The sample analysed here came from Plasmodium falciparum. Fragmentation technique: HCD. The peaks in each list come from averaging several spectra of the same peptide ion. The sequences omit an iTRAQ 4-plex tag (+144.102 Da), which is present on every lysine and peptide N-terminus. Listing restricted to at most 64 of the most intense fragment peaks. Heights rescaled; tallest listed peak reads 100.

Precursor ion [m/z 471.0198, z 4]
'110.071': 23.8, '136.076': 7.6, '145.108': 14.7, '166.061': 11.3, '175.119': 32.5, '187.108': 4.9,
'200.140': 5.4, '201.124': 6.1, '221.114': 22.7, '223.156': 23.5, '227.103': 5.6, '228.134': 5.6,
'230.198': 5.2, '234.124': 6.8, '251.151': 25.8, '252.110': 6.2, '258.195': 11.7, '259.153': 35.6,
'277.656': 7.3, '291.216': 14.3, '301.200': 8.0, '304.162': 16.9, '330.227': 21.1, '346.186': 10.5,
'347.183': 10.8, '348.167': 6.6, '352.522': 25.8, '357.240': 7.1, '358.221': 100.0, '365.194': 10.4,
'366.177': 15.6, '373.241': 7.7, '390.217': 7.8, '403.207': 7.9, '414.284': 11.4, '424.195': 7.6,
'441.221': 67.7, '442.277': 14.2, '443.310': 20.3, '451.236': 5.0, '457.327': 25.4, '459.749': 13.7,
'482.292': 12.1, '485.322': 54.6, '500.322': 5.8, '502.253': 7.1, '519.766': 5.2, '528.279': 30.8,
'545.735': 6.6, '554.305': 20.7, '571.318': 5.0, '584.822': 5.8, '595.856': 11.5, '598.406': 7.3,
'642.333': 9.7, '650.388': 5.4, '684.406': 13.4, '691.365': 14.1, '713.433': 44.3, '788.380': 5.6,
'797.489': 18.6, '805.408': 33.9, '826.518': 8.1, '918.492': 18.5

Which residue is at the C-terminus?
Arginine, i.e. R.

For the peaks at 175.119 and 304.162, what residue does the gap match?
They sit 129.043 apart, and that matches glutamate (E) (residue mass 129.043).

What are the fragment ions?
| m/z | ion |
|---|---|
| 175.119 | y1 +R |
| 304.162 | y2 +E |
| 441.221 | y3 +H |
| 221.114 | y3 2+ |
| 554.305 | y4 +I |
| 277.656 | y4 2+ |
| 691.365 | y5 +H |
| 346.186 | y5 2+ |
| 805.408 | y6 +N |
| 403.207 | y6 2+ |
| 918.492 | y7 +I |
| 459.749 | y7 2+ |
| 528.279 | y8 2+ +H |
| 352.522 | y8 3+ |
| 584.822 | y9 2+ +I |
| 390.217 | y9 3+ |
| 642.333 | y10 2+ +D |
| 258.195 | b1 +L |
| 485.322 | b3 +NI |
| 598.406 | b4 +I |
| 713.433 | b5 +D |
| 826.518 | b6 +I |
| 482.292 | b7 2+ +H |
| 595.856 | b9 2+ +IN |
| 424.195 | y3-NH3 |
| 788.380 | y6-NH3 |
| 451.236 | y7-NH3 2+ |
| 519.766 | y8-NH3 2+ |
| 230.198 | a1 |
| 457.327 | a3 |
| 200.140 | NI-CO internal |
| 223.156 | IH-CO internal |
| 228.134 | NI internal |
| 251.151 | IH internal |
| 252.110 | NH internal |
| 365.194 | HIN internal |
| 366.177 | DIH internal |
| 502.253 | HINH internal |
| 110.071 | immonium H |
| 145.108 | tag ion |

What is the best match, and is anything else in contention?
LNIIDIHINHIHER (0.99)

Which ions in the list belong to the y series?
y1, y2, y3, y4, y5, y6, y7, y8, y9 and y10.

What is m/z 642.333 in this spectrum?
Peak at m/z 642.333, assigned y10 2+: the last 10 residues (DIHINHIHER), charge 2+.

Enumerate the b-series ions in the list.
b1, b3, b4, b5, b6, b7 and b9.